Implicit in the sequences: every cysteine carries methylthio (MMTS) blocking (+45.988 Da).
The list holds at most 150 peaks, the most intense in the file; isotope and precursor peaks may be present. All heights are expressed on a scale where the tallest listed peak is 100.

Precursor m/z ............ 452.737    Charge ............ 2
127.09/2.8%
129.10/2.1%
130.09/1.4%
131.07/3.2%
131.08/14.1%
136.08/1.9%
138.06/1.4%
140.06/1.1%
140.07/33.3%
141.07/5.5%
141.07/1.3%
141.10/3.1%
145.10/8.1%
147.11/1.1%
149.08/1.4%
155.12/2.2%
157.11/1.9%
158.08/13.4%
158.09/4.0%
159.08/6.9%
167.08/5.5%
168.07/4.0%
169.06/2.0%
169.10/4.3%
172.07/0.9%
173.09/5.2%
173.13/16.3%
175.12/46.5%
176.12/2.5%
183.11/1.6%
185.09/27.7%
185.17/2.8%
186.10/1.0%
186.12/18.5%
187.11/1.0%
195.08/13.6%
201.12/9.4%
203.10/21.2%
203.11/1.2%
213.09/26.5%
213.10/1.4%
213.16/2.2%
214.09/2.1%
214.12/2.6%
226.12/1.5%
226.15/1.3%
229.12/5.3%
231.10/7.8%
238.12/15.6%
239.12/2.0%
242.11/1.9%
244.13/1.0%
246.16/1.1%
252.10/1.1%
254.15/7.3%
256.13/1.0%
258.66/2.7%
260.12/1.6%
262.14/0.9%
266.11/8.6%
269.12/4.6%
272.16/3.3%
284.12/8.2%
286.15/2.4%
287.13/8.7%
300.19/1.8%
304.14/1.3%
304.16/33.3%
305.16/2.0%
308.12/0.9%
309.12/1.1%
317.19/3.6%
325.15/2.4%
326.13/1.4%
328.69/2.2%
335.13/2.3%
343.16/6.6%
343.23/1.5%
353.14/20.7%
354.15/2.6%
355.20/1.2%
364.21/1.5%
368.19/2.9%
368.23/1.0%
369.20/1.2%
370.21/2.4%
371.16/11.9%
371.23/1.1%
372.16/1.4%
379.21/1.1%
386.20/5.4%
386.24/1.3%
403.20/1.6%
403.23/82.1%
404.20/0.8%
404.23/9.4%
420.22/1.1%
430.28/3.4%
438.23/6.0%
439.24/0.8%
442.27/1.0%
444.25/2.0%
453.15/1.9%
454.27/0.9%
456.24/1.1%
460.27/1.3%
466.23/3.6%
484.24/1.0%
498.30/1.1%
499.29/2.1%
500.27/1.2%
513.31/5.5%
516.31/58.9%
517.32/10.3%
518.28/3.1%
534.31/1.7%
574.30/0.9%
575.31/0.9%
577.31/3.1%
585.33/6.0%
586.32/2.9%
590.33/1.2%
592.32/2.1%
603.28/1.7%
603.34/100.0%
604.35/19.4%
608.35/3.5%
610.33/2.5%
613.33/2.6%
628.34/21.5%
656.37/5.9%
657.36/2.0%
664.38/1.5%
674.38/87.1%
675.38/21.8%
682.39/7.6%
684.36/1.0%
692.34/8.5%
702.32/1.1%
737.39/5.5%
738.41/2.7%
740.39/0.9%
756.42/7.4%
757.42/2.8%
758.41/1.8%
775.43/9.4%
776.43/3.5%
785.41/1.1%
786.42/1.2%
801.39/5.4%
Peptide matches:
1) ETASLVER (very strong)
Monoisotopic mass: 903.4662 Da; Bonds covered: 7 of 7; Measured neutral mass: 903.459 Da; Order not shown by the fragments: none
Peak annotations: [(175.12, "y1"), (304.16, "y2"), (403.23, "y3"), (516.31, "y4"), (258.66, "y4++"), (603.34, "y5"), (674.38, "y6"), (775.43, "y7"), (231.10, "b2"), (157.11, "y1-H2O"), (158.09, "y1-NH3"), (286.15, "y2-H2O"), (287.13, "y2-NH3"), (386.20, "y3-NH3"), (499.29, "y4-NH3"), (585.33, "y5-H2O"), (656.37, "y6-H2O"), (328.69, "y6-H2O++"), (758.41, "y7-NH3"), (379.21, "y7-H2O++"), (213.09, "b2-H2O"), (284.12, "b3-H2O"), (371.16, "b4-H2O"), (484.24, "b5-H2O"), (203.10, "a2"), (131.08, "internal-AS-CO"), (141.07, "internal-AS-H2O"), (145.10, "internal-TA-CO"), (159.08, "internal-AS"), (173.09, "internal-TA"), (173.13, "internal-SL-CO"), (183.11, "internal-SL-H2O"), (185.17, "internal-LV-CO"), (201.12, "internal-SL"), (213.16, "internal-LV"), (229.12, "internal-VE"), (242.11, "internal-TAS-H2O"), (254.15, "internal-ASL-H2O"), (260.12, "internal-TAS"), (272.16, "internal-ASL"), (300.19, "internal-SLV"), (371.23, "internal-ASLV"), (176.12, "y1 isotope"), (214.09, "b2-H2O isotope"), (305.16, "y2 isotope"), (372.16, "b4-H2O isotope"), (404.23, "y3 isotope"), (517.32, "y4 isotope"), (604.35, "y5 isotope"), (675.38, "y6 isotope"), (776.43, "y7 isotope")]

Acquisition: Biological source: Marchantia polymorpha. Digestion: trypsin. These are HCD spectra acquired on Orbitrap Exploris 480.